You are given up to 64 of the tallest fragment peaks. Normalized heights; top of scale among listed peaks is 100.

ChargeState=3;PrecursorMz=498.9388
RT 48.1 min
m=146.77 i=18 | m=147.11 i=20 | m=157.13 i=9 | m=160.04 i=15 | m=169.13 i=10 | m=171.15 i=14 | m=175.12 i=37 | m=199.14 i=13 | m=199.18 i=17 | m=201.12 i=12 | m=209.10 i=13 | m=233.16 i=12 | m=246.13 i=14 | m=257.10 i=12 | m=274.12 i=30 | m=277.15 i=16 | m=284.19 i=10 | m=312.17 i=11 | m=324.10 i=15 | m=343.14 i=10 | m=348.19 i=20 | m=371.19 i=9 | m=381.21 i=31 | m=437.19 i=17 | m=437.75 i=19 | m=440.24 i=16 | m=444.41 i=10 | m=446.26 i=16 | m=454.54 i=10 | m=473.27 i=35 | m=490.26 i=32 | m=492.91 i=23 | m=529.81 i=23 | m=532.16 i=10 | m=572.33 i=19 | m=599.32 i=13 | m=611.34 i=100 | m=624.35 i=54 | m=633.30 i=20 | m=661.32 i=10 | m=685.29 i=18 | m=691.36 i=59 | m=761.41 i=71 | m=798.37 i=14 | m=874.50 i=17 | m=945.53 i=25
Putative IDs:
* LC(cam)YLALHALQHR, 0.99
Modified residues: carbamidomethylation on C2 | Chemical formula: C67H107N21O16S | Intensity explained: 62% | Backbone bonds with an ion: 10 of 11 | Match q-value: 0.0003 | Precursor neutral mass: 1493.795 Da
Interpreted peaks: 611.34 (y(10)++) | 761.41 (y(6)) | 691.36 (y(11)++) | 624.35 (y(5)) | 175.12 (y(1)) | 473.27 (y(8)++) | 381.21 (y(6)++) | 274.12 (b(2)) | 945.53 (y(8)) | 529.81 (y(9)++) | 348.19 (int YLA) | 437.75 (y(7)++) | 874.50 (y(7)) | 437.19 (b(3)) | 277.15 (int YL) | 440.24 (y(3)) | 324.10 (int C(cam)Y) | 246.13 (a(2)) | 209.10 (int HA) | 312.17 (y(2))

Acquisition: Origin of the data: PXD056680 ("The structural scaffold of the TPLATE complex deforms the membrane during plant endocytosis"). Sample species: Arabidopsis thaliana. The protease here was trypsin.